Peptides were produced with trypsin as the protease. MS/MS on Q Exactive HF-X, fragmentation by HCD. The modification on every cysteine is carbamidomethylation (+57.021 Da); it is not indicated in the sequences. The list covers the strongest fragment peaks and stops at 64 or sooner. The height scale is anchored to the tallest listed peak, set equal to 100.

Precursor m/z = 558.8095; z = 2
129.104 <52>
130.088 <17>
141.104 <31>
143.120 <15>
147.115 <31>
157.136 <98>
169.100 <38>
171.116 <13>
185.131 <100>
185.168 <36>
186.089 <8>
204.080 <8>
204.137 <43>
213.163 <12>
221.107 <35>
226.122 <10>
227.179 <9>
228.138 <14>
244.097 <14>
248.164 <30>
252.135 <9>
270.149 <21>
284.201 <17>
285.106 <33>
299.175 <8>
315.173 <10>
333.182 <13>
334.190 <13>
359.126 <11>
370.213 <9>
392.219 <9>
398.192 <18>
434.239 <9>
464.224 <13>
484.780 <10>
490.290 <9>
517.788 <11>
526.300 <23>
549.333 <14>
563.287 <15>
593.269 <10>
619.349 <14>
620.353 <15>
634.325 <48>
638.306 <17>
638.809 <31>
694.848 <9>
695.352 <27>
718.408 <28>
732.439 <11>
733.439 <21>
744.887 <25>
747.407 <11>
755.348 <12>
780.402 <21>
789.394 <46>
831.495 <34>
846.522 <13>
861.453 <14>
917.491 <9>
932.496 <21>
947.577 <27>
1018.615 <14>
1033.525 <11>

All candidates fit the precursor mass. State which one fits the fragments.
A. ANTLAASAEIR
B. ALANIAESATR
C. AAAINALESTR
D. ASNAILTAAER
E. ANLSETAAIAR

B
Number of matched b and y ions: 1 for A, 8 for B, 0 for C, 0 for D and 2 for E.

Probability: 0.90
Matched peaks:
y4	434.24
y5	563.29
y6	634.33
y7	747.41
y8	861.45
y9	932.50
b2	185.13
b4	370.21
a2	157.14
LAN internal	299.18
Likely interfering peptide: M[Oxidation]HILDEITK (2+), giving y1 147.12, y2 248.16, b2 285.11, b3 398.19, y4 490.29, y6 718.41, b6 755.35, y7 831.50